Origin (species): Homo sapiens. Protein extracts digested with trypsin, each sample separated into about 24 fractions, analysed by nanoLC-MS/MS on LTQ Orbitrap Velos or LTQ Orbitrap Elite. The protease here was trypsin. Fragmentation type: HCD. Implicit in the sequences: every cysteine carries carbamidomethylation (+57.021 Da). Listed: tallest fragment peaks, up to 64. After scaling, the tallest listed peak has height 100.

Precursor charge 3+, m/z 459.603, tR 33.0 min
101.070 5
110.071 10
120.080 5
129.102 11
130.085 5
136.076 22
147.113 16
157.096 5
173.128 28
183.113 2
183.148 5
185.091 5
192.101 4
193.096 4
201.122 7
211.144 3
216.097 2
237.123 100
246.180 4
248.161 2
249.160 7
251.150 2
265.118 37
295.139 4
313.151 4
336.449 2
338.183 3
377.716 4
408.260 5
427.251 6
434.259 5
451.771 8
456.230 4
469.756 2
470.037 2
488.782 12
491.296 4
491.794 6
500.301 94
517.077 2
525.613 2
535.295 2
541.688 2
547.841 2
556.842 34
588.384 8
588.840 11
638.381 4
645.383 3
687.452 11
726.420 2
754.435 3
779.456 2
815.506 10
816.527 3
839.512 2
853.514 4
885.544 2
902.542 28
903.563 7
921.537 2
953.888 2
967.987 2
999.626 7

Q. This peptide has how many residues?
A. A total of 12 residues.

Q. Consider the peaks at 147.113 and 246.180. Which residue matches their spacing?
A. The step is 99.067; valine (V) has residue mass 99.068 and matches it.

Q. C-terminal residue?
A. Lysine, written K.

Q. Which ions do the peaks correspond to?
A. 237.123: a(2), 500.301: y(9)^2, 265.118: b(2), 556.842: y(10)^2, 173.128: y(3)^2, 902.542: y(8), 136.076: imm Y, 147.113: y(1), 129.102: y(1)-H2O, 687.452: y(6), 815.506: y(7), 588.384: y(5), 451.771: y(8)^2, 491.794: y(9)-NH3^2, 185.091: int PS, 157.096: int PS-CO, 101.070: imm Q, 130.085: y(1)-NH3, 408.260: y(7)^2, 183.148: int LP-CO, 638.381: y(11)^2, 295.139: int PSQ-H2O, 313.151: int PSQ, 491.296: y(9)-H2O^2, 246.180: y(2), 211.144: int LP, 216.097: int SQ, 547.841: y(10)-H2O^2

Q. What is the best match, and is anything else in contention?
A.
1) TYLPSQVSRVVK 99%

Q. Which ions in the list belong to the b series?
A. b2.

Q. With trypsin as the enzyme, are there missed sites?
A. Number missed: 1, directly after R9.

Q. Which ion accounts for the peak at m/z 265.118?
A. The peak at m/z 265.118 is the ion b(2), which here means the first 2 residues (TY), charge 1+.

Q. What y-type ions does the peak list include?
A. y1, y2, y3, y5, y6, y7, y8, y9, y10 and y11.